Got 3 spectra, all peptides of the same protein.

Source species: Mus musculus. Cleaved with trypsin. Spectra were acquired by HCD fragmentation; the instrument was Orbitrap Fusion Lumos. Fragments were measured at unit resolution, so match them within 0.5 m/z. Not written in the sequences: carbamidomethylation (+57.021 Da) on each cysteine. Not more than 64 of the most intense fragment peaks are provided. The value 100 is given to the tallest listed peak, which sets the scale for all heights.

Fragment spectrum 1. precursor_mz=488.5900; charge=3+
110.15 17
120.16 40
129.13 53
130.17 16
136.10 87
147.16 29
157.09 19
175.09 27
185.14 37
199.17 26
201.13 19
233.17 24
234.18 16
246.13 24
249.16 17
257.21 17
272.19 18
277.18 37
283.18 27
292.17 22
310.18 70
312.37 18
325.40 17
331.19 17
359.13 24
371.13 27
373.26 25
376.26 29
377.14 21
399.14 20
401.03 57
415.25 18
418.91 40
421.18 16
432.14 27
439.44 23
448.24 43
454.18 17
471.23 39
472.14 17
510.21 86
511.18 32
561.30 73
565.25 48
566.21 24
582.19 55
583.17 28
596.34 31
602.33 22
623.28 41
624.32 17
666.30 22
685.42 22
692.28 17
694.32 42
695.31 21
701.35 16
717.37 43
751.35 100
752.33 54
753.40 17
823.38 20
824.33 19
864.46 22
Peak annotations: 147.16 is y1 +K; 310.18 is y2 +Y; 510.21 is y4 +AE; 623.28 is y5 +I; 312.37 is y5(2+); 694.32 is y6 +A; 751.35 is y7 +G; 376.26 is y7(2+); 864.46 is y8 +L; 602.33 is y11(2+) +KPN; 129.13 is y1-18; 292.17 is y2-18; 371.13 is b3-18; 582.19 is b5-18; 823.38 is b8-18; 421.18 is b8(2+) or y3-18; 136.10 is immonium Y; 511.18 is y4 13C; 624.32 is y5 13C; 752.33 is y7 13C
Top candidate: EMKPNLGAIAEYK, 0.99

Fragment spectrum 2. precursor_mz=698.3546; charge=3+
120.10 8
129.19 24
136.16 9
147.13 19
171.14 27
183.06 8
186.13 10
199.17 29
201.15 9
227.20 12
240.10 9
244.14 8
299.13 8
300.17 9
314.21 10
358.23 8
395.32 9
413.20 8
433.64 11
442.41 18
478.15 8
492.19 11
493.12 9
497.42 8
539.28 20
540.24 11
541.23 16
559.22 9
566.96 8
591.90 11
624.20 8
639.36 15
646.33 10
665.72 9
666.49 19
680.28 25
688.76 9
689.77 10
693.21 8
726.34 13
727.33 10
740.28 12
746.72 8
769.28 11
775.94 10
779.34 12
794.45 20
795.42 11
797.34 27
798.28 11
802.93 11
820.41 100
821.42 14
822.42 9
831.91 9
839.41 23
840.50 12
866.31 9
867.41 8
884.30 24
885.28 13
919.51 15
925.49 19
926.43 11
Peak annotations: 147.13 is y1 +K; 492.19 is y6; 639.36 is y7 +M(+15.99); 740.28 is y8 +T; 797.34 is y9 +G; 884.30 is y10 +S; 199.17 is b2 +VV; 300.17 is b3 +T; 413.20 is b4 +L; 726.34 is b7 +QGQ; 839.41 is b8 +I; 779.34 is y9-18; 171.14 is a2; 541.23 is b5 or b10(2+); 798.28 is y9 13C; 840.50 is b8 13C; 885.28 is y10 13C
Top candidate: VVTLQGQIIEQSGTM(+15.99)SGGGSK, 0.99

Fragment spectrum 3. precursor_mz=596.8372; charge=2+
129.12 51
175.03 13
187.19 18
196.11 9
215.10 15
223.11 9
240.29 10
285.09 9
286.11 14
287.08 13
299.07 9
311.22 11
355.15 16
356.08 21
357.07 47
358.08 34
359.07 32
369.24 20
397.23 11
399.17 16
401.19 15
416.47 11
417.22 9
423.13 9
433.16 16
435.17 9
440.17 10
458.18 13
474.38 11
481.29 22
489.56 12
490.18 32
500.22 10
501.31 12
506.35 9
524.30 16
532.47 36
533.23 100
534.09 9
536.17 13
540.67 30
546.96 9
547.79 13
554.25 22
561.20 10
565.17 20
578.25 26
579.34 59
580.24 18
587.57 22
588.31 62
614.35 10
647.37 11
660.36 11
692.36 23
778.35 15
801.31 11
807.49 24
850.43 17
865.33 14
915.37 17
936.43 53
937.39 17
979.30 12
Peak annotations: 175.03 is y1 +R; 579.34 is y4 +YLQ; 692.36 is y5 +L; 807.49 is y6 +D; 936.43 is y7 +E; 533.23 is y8(2+) +K; 501.31 is b4; 614.35 is b5 +L; 285.09 is y2-18; 286.11 is y2-17; 399.17 is y3-17; 240.29 is b2-17; 369.24 is b3-17; 580.24 is y4 13C; 937.39 is y7 13C
Top candidate: KKEDLYLQR, 0.99

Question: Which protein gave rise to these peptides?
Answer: Structural maintenance of chromosomes protein 4 (Smc4, Q8CG47).

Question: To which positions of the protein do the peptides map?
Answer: VVTLQGQIIEQSGTMSGGGSK (735-755), EMKPNLGAIAEYK (1083-1095), KKEDLYLQR (1096-1104).

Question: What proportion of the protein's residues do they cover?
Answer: Together they cover 43 out of 1286 residues (3%).